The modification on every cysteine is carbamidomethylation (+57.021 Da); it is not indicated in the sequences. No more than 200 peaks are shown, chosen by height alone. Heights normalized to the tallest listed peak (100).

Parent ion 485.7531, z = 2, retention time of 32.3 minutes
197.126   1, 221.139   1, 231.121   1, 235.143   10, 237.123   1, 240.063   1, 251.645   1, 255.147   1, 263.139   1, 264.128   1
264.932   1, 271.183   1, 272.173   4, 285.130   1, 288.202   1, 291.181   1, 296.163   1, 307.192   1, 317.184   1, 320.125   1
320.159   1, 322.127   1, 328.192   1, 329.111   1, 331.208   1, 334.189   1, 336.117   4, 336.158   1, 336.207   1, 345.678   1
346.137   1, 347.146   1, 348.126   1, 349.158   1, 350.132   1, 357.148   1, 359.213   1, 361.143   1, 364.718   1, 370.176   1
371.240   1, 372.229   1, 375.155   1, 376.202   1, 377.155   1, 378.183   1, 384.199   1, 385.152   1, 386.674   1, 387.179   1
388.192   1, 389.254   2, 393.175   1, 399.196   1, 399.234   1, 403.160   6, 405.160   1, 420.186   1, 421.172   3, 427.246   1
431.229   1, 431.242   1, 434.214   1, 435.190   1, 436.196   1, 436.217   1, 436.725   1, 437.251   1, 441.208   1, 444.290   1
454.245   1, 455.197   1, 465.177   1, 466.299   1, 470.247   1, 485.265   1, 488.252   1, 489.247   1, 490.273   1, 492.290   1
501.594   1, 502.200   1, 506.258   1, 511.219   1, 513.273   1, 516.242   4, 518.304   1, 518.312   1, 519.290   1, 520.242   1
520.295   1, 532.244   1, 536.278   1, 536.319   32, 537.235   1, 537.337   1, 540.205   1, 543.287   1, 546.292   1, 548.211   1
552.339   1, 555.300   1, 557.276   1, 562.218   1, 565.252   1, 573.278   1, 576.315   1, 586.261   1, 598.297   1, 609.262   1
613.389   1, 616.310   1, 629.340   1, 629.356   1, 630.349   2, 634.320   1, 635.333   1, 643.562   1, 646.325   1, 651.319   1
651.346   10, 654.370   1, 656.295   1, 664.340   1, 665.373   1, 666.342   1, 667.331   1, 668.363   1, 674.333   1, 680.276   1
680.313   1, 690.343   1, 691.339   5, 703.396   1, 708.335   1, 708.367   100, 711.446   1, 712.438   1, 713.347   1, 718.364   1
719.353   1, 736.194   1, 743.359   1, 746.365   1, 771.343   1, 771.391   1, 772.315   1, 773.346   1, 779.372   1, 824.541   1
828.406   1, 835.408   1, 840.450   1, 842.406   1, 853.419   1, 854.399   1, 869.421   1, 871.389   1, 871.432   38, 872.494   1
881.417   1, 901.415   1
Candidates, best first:
1. VYGDFTLR	very high
Mods: none
Chemical formula: C45H67N11O13
Theoretical neutral mass: 969.4920 Da
Bonds covered: 6 of 7
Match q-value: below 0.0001
Protein: YceI-family periplasmic protein (CCNA_03503, A0A0H3CBR8)
Species: Caulobacter vibrioides
Matched peaks: 235.143 -> a2; 263.139 -> b2; 288.202 -> y2; 320.125 -> GDF internal; 320.159 -> b3; 336.117 -> YGD internal; 345.678 -> y6-H2O(2+); 371.240 -> y3-H2O; 372.229 -> y3-NH3; 389.254 -> y3; 421.172 -> GDFT internal; 435.190 -> b4; 436.196 -> b4 M+1; 436.217 -> y7(2+); 518.312 -> y4-H2O; 519.290 -> y4-NH3; 536.319 -> y4; 634.320 -> y5-NH3; 651.346 -> y5; 691.339 -> y6-NH3; 708.367 -> y6; 853.419 -> y7-H2O; 854.399 -> y7-NH3; 871.432 -> y7

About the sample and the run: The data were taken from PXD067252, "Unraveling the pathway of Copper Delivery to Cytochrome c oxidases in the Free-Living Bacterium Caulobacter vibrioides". The origin of the sample is Caulobacter vibrioides NA1000. Conditions of this sample: strain: NA1000; material: whole cells. The proteins were cleaved with trypsin. Instrument of acquisition: timsTOF Pro.